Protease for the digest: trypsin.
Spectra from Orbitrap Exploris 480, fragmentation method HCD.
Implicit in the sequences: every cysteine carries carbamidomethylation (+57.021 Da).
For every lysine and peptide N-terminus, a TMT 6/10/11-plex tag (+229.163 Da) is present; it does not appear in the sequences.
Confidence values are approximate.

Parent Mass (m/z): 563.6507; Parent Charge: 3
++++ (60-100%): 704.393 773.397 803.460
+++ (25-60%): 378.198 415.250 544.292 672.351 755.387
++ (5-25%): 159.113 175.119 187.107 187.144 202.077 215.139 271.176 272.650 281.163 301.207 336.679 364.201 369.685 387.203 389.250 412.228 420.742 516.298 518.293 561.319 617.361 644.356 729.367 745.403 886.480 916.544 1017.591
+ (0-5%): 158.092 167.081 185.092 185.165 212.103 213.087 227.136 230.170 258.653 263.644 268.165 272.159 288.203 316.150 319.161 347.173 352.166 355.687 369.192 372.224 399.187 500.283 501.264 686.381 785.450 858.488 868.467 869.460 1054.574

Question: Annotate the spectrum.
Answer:
y1 175.119
y2 288.203
y3 389.250
y4 518.293
y5 617.361
y6 704.393
y7 803.460
y8 916.544
y9 1017.591
b1 301.207
b2 415.250
b3 544.292
b4 672.351
b5 773.397
b6 886.480
y1-NH3 158.092
y2-NH3 271.176
y3-NH3 372.224
y4-H2O 500.283
y4-NH3 501.264
y6-H2O 686.381
y7-H2O 785.450
b5-H2O 755.387
b6-H2O 868.467
b6-NH3 869.460
b8-H2O 1054.574
a3 516.298
a4 644.356
a5 745.403
a6 858.488
internal VS-CO 159.113
internal VS 187.107
internal TI-CO 187.144
internal TI 215.139
internal SVE 316.150
tag ion 230.170

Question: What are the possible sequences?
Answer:
1. ANEQTIVSVETLR: near certain, 99%

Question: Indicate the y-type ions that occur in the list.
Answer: y1, y2, y3, y4, y5, y6, y7, y8 and y9.